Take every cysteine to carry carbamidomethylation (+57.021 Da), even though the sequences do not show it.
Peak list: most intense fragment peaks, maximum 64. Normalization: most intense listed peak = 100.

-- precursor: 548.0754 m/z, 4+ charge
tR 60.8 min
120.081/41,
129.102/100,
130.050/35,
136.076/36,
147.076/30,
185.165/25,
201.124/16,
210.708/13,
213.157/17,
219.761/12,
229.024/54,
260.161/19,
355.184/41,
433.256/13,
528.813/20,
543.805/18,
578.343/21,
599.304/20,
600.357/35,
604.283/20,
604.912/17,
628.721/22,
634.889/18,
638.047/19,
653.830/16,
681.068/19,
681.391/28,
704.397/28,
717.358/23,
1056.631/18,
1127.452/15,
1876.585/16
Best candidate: KSQIHDIVLVGGSTRIPKIQ
Conf.: 0.90
Calculated monoisotopic mass: 2188.2692 Da
Precursor mass error: +1.5 ppm
Intensity explained: 25%
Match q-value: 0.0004
Source protein: Heat shock cognate 71 kDa protein (HSPA8, P11142)
Protein's organism: Homo sapiens
Measured neutral mass: 2188.272 Da
Fragment annotation:
355.184,b6^2
130.050,y1-17
147.076,y1
578.343,y11^2
528.813,y10^2
260.161,y2
634.889,y12^2
1056.631,y10

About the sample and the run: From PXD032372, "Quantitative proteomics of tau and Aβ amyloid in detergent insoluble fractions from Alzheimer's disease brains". Taxon: Homo sapiens. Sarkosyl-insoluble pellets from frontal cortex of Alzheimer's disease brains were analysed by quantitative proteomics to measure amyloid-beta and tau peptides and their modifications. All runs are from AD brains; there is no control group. Sample details: material: frontal cortex; clinical group: Alzheimer's disease. The peptides come from proteins digested with Lys-N. Fragmentation by HCD; spectra measured on Orbitrap Eclipse.